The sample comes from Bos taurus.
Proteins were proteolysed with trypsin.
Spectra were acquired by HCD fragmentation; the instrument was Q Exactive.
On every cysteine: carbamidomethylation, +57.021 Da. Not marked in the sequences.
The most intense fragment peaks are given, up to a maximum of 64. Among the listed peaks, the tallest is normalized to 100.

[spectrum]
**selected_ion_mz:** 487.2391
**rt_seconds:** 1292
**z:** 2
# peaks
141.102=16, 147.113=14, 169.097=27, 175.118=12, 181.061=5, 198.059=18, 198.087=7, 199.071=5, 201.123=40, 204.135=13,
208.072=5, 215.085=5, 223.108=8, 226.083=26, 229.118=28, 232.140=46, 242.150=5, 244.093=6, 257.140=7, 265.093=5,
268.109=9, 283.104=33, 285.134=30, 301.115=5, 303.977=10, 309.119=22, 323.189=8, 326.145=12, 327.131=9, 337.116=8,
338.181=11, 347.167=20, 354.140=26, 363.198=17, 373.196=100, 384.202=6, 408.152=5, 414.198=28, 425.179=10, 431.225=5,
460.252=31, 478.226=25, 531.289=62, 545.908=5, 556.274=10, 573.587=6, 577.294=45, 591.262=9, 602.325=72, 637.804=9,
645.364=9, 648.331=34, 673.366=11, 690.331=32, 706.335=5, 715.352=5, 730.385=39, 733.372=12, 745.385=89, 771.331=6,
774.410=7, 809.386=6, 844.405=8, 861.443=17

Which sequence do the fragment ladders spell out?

For precursor m/z 487.2391 and charge 2+: neutral mass 972.464 Da.

Stepping through the y ions from the C-terminus, beginning from water plus a proton (19.018):
y1 175.118: +156.100 = R
y2 232.140: +57.022 = G
y3 347.167: +115.027 = D
y4 460.252: +113.085 = L/I
y5 531.289: +71.037 = A
y6 602.325: +71.036 = A
y7 673.366: +71.041 = A
y8 730.385: +57.019 = G
Last y ion to whole peptide (MH+): 243.09 = a gap that could be D + Q, or E + N, or G + W

b series (read from the N-terminus; start 1.007, a proton):
b2 244.093: +243.086 = a gap that could be D + Q, or E + N, or G + W
b3 301.115: +57.022 = G

Together the steps give <gap 243.086>GAAALDGR, with each open stretch written as its mass. I and L are not distinguished.

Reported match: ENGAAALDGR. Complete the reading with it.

EN weighs 243.086, for the gap of 243.086.
Peptide mass: 972.462 Da (calculated).

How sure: 99%
Ion assignments: 175.118: y1 | 232.140: y2 | 347.167: y3 | 460.252: y4 | 531.289: y5 | 602.325: y6 | 673.366: y7 | 730.385: y8 | 244.093: b2 | 301.115: b3 | 257.140: y5-H2O^2 | 226.083: b2-H2O | 283.104: b3-H2O | 354.140: b4-H2O | 425.179: b5-H2O
Likely interfering peptide: VEPAVDTSR (2+), giving 229.118: b2 | 363.198: y3 | 478.226: y4 | 577.294: y5 | 648.331: y6 | 745.385: y7